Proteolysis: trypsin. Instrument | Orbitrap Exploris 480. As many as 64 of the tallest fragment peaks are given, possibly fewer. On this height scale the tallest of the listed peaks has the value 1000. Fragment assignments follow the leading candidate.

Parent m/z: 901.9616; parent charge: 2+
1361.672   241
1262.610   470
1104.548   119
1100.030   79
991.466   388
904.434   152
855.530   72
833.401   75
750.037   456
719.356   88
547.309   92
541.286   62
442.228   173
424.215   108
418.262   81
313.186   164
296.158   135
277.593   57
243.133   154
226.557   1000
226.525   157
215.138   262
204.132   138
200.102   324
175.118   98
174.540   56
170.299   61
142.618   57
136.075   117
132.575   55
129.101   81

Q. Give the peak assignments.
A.
129.101	y1-H2O
200.102	internal AQ
204.132	y2
215.138	a2
243.133	b2
296.158	b3-H2O
313.186	internal IAQ
418.262	y4
424.215	b4-H2O
442.228	b4
547.309	y5
719.356	y7
833.401	y8
904.434	y9
991.466	y10
1104.548	y11
1262.610	y13
1361.672	y14

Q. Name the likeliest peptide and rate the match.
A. EIAQVGTISANGDETIGK - near certain

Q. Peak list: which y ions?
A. y2, y4, y5, y7, y8, y9, y10, y11, y13 and y14.

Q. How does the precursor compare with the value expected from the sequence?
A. Computed m/z 901.9602, giving +1.6 ppm error.

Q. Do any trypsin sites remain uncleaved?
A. No.